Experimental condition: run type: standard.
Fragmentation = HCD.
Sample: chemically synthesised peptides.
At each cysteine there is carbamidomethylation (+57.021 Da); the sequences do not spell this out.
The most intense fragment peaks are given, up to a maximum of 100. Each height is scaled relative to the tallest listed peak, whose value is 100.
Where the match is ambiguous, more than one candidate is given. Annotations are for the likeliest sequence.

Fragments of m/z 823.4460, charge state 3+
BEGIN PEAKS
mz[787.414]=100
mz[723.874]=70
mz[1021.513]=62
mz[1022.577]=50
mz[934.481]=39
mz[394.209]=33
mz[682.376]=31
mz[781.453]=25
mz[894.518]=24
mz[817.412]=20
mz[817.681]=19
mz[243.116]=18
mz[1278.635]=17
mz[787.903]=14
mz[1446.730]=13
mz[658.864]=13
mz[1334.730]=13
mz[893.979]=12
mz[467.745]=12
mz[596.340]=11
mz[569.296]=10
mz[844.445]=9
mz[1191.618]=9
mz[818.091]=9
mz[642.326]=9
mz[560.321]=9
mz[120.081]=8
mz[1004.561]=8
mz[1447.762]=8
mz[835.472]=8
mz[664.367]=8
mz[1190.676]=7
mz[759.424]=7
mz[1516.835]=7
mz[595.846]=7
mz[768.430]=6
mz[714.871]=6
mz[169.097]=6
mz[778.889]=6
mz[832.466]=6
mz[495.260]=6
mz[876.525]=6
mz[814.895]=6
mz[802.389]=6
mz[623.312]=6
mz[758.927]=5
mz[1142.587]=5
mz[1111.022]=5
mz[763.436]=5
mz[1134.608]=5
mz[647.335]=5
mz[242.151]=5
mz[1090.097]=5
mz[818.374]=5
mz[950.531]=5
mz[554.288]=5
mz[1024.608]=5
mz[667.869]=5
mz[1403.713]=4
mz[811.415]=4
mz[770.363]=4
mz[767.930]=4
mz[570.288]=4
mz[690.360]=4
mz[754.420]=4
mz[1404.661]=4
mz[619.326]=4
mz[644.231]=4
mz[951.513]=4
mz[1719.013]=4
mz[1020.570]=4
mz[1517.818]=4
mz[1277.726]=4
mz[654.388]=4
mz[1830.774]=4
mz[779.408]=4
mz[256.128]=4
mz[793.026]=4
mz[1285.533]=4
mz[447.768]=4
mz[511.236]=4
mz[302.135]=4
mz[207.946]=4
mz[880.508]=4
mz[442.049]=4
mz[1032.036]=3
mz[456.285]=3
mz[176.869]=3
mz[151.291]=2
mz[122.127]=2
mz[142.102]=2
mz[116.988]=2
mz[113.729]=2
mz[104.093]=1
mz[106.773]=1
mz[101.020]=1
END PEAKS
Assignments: y5 at 619.326, y6 +A at 690.360, y7 +P at 787.414, y7²⁺ at 394.209, y8 +F at 934.481, y8²⁺ at 467.745, y9 +S at 1021.513, y10 +L at 1134.608, y11 +G at 1191.618, y14 +PAS at 1446.730, y14²⁺ at 723.874, y15²⁺ +Q at 787.903, y16²⁺ +L at 844.445, y17²⁺ +V at 893.979, y18²⁺ +L at 950.531, b6 at 569.296, b7 +L at 682.376, b8 +V at 781.453, b10 +LQ at 1022.577, b12 +PA at 1190.676, b14 +SG at 1334.730, y14-H2O²⁺ at 714.871, y15-H2O²⁺ at 778.889, b2-H2O at 169.097, b7-H2O at 664.367, b8-H2O at 763.436, b9-H2O at 876.525, b16-H2O at 1516.835, b16-NH3 at 1517.818, LQ internal at 242.151, PAS internal at 256.128, imm. F at 120.081
Peptide call: VSEGPVLVLQPASGLSFPAMEALR
Posterior probability: 99%
Mods: none
Elemental formula: C111H182N28O33S
Calculated mass: 2467.3145 Da
Intensity explained: 61%
Cleavages seen: 13 of 23
Observed mass: 2467.316 Da
Stretches of unproven order: V1-V6, P11-A12, M20-R24